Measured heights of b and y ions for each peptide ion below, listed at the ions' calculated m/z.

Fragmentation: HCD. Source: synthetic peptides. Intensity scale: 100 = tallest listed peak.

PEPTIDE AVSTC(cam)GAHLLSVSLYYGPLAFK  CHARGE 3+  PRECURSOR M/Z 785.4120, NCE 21
147.113: 8% <y1>
171.113: 18% <b2>
294.181: 20% <y2>
365.218: 6% <y3>
479.755: 14% <y8++>
505.758: 8% <b10++>
536.297: 7% <y9++>
549.274: 13% <b11++>
575.355: 19% <y5>
579.813: 8% <y10++>
598.808: 12% <b12++>
632.377: 78% <y6>
642.324: 36% <b13++>
698.866: 10% <b14++>
780.398: 20% <b15++>
795.440: 100% <y7>
861.930: 7% <b16++>
890.440: 9% <b17++>
897.425: 6% <b9>
958.503: 99% <y8>
998.522: 5% <y18++>
1010.509: 12% <b10>
1031.027: 4% <b20++>
1049.046: 4% <y19++>
1071.587: 28% <y9>
1092.562: 61% <y20++>
1097.541: 9% <b11>
1158.619: 34% <y10>
1196.609: 7% <b12>
1257.688: 5% <y11>
1283.641: 9% <b13>
1344.720: 9% <y12>
1396.725: 9% <b14>
1559.789: 6% <b15>

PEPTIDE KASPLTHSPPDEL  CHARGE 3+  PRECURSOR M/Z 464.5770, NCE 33
132.102: 100% <y1>
200.139: 10% <b2>
261.145: 1% <y2>
287.171: 10% <b3>
368.211: 4% <b7++>
376.171: 1% <y3>
384.224: 4% <b4>
411.727: 11% <b8++>
460.253: 20% <b9++>
497.308: 2% <b5>
508.780: 3% <b10++>
566.293: 30% <b11++>
598.356: 4% <b6>
630.815: 10% <b12++>
735.415: 7% <b7>
822.447: 17% <b8>
919.500: 1% <b9>
1131.579: 1% <b11>

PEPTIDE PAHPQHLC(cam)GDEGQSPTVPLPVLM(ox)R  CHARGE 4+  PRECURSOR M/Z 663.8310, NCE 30
169.097: 1% <b2>
175.119: 3% <y1>
306.156: 10% <b3>
316.183: 25% <y5++>
334.667: 1% <b6++>
421.252: 17% <y7++>
435.238: 4% <y3>
470.786: 1% <y8++>
471.224: 3% <b8++>
476.542: 1% <b13+++>
531.267: 4% <b5>
534.307: 1% <y4>
557.248: 7% <b10++>
569.836: 2% <y10++>
571.586: 4% <b16+++>
621.770: 12% <b11++>
631.360: 68% <y5>
650.280: 12% <b12++>
668.326: 4% <b6>
714.310: 55% <b13++>
744.444: 5% <y6>
757.826: 66% <b14++>
781.410: 6% <b7>
806.352: 3% <b15++>
841.496: 100% <y7>
856.876: 17% <b16++>
906.410: 11% <b17++>
940.565: 2% <y8>
1041.613: 2% <y9>
1113.489: 3% <b10>
1242.532: 2% <b11>
1299.553: 1% <b12>
1427.612: 4% <b13>
1514.644: 2% <b14>

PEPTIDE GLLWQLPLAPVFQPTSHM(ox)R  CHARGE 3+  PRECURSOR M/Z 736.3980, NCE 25
171.113: 7% <b2>
175.119: 1% <y1>
284.197: 17% <b3>
322.154: 1% <y2>
372.677: 2% <y6++>
470.276: 9% <b4>
510.240: 1% <y8++>
598.335: 4% <b5>
608.301: 14% <y10++>
643.819: 6% <y11++>
700.361: 2% <y12++>
711.419: 13% <b6>
744.346: 10% <y6>
748.888: 100% <y13++>
805.430: 37% <y14++>
869.459: 23% <y15++>
872.404: 3% <y7>
962.499: 13% <y16++>
1019.041: 1% <y17++>
1215.594: 6% <y10>
1496.768: 1% <y13>

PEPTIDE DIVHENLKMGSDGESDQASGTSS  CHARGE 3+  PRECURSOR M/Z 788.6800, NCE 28
106.050: 26% <y1>
193.082: 100% <y2>
229.118: 38% <b2>
294.130: 12% <y3>
351.151: 13% <y4>
438.183: 17% <y5>
465.246: 42% <b4>
569.290: 11% <b10++>
594.288: 23% <b5>
670.319: 27% <b12++>
708.331: 28% <b6>
763.351: 37% <b14++>
806.867: 22% <b15++>
821.415: 47% <b7>
864.381: 69% <b16++>
928.410: 59% <b17++>
963.929: 56% <b18++>
1035.955: 16% <b20++>
1080.551: 19% <b9>
1086.479: 24% <b21++>

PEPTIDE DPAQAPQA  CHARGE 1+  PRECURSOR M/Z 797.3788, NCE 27
284.124: 7% <b3>
315.166: 96% <y3>
386.203: 20% <y4>
412.183: 16% <b4>
483.220: 100% <b5>
514.262: 11% <y5>

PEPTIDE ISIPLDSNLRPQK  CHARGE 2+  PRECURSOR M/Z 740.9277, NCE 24
147.113: 1% <y1>
201.123: 3% <b2>
372.224: 4% <y3>
479.259: 1% <y8++>
528.325: 2% <y4>
535.801: 1% <y9++>
584.328: 100% <y10++>
639.371: 2% <b6>
640.870: 15% <y11++>
684.386: 4% <y12++>
842.484: 6% <y7>
957.511: 4% <y8>
1070.595: 2% <y9>
1109.631: 4% <b10>
1167.648: 30% <y10>

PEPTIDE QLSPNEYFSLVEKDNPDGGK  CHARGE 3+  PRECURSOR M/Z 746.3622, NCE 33
147.113: 42% <y1>
204.134: 25% <y2>
242.150: 41% <b2>
261.156: 100% <y3>
294.143: 12% <y6++>
329.182: 17% <b3>
376.183: 18% <y4>
473.235: 100% <y5>
587.278: 67% <y6>
629.817: 13% <y12++>
702.305: 41% <y7>
830.400: 57% <y8>
959.443: 78% <y9>
998.468: 15% <y18++>
1058.511: 53% <y10>
1171.595: 29% <y11>
1258.627: 48% <y12>
1405.696: 32% <y13>

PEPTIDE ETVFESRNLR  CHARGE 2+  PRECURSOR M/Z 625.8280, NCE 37
175.119: 100% <y1>
231.098: 55% <b2>
288.203: 10% <y2>
323.193: 68% <y5++>
330.166: 14% <b3>
387.714: 6% <y6++>
402.246: 23% <y3>
461.249: 23% <y7++>
510.783: 22% <y8++>
561.307: 55% <y9++>
645.379: 8% <y5>
774.422: 7% <y6>
849.410: 10% <b7>
921.490: 17% <y7>
963.453: 21% <b8>
1020.559: 8% <y8>
1076.537: 14% <b9>